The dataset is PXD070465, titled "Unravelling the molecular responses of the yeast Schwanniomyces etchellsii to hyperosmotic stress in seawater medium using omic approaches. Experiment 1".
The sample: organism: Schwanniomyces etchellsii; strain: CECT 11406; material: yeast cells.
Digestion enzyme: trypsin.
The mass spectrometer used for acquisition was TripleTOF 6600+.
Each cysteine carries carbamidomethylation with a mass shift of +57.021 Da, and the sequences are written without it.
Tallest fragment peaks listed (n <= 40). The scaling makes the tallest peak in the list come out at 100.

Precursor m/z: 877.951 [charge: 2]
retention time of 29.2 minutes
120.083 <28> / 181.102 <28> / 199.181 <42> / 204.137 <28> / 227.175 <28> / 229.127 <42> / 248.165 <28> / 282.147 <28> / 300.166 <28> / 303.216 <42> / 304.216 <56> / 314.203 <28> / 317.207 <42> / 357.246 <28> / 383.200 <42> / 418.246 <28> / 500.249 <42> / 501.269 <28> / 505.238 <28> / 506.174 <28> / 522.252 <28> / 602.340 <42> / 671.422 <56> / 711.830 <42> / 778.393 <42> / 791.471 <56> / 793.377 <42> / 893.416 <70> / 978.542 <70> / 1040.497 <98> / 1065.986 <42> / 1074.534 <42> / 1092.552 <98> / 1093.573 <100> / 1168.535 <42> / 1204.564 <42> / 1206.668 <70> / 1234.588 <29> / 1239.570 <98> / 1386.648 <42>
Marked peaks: 120.083 = imm(F); 303.216 = y2; 418.246 = y3; 791.471 = y6; 1092.552 = y9
Peptide matches:
- LSDSFLDEGFILDKR [0.90]
PTMs: none | Molecular formula: C79H123N19O26 | Monoisotopic mass: 1753.8887 Da | Cleavages seen: 4 of 14